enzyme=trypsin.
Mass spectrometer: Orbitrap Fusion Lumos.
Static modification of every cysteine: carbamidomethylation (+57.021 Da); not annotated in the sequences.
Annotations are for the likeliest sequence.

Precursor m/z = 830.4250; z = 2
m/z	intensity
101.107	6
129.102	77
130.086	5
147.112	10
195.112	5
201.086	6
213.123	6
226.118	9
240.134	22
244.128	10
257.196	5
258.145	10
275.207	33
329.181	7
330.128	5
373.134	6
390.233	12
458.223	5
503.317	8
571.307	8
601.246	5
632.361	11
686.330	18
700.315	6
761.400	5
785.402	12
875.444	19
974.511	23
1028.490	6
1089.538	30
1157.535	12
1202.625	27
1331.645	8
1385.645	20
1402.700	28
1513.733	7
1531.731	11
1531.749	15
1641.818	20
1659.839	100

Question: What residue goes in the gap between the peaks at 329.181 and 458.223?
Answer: The distance between the peaks is 129.042, which fits the residue mass of glutamate (E), 129.043.

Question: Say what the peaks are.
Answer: y(1) +K 147.11, y(2) +K 275.21, y(3) +D 390.23, y(4) +L 503.32, y(5) +E 632.36, y(6) +E 761.40, y(7) +N 875.44, y(8) +V 974.51, y(9) +D 1089.54, y(10) +L 1202.63, y(12) +AE 1402.70, y(13) +E 1531.75, b(2) +KE 258.15, b(3) +A 329.18, b(4) +E 458.22, b(5) +L 571.31, b(6) +D 686.33, b(7) +V 785.40, b(9) +NE 1028.49, b(10) +E 1157.54, b(12) +LD 1385.65, b(13) +K 1513.73, y(1)-H2O 129.10, y(1)-NH3 130.09, y(2)-H2O 257.20, b(2)-H2O 240.13, a(1) 101.11, p 1659.84, internal-EA 201.09, internal-DK 244.13, internal-EAE 330.13, internal-NEE 373.13

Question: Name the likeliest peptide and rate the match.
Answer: KEAELDVNEELDKK - 0.99

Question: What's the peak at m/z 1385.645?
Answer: At m/z 1385.645 the ion is b(12), which denotes the first 12 residues (KEAELDVNEELD), charge 1+.

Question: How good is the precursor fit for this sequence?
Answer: Error -0.5 ppm vs. calculated m/z 830.4254.

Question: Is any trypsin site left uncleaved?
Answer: Total missed: 2 (after K1 and K13).